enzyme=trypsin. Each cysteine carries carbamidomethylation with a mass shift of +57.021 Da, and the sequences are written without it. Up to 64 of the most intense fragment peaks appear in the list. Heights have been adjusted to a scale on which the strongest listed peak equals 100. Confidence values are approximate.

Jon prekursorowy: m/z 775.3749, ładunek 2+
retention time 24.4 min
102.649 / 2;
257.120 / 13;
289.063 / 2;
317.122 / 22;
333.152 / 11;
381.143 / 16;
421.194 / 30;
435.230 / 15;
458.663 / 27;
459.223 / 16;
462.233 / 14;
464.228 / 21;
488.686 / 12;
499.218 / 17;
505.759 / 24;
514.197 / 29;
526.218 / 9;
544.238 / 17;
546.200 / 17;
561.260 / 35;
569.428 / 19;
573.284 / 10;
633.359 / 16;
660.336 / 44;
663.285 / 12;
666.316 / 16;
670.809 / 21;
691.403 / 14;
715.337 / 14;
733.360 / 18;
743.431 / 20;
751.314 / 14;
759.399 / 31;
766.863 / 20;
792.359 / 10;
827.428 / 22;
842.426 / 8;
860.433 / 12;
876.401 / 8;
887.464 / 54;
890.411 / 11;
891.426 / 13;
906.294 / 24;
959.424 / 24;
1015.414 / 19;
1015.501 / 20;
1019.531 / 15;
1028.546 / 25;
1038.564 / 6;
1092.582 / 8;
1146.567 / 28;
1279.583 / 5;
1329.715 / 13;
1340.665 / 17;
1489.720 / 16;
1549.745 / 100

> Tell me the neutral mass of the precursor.
1548.735 Da, where the mass equals 2 times (m/z − 1.00728).

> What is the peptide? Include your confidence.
{"FANAMQQVVGDDVR": 0.99}

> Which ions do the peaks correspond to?
333.152 b3, 435.230 y8-H2O++, 544.238 y5-NH3, 561.260 y5, 660.336 y6, 663.285 b6, 666.316 y12++, 759.399 y7, 766.863 precursor-NH3++, 887.464 y8, 890.411 b8, 1015.501 y9, 1146.567 y10